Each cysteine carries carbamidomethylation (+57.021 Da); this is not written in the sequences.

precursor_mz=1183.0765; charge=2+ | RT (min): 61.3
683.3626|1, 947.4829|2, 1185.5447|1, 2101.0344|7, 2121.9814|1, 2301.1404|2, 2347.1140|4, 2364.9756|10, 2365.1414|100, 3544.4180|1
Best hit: YTPVQQGNM[Oxidation]GLNVTYGGDPIPK (about even, 60%)
Marked peaks:
683.3626|1 "y7", 947.4829|2 "y9", 1185.5447|1 "unknown", 2101.0344|7 "y20", 2121.9814|1 "b20", 2301.1404|2 "unknown", 2347.1140|4 "unknown", 2364.9756|10 "unknown", 2365.1414|100 "p", 3544.4180|1 "unknown"

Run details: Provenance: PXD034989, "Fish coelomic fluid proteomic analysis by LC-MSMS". Cleavage enzyme: trypsin. The mass spectrometer used for acquisition was timsTOF Pro.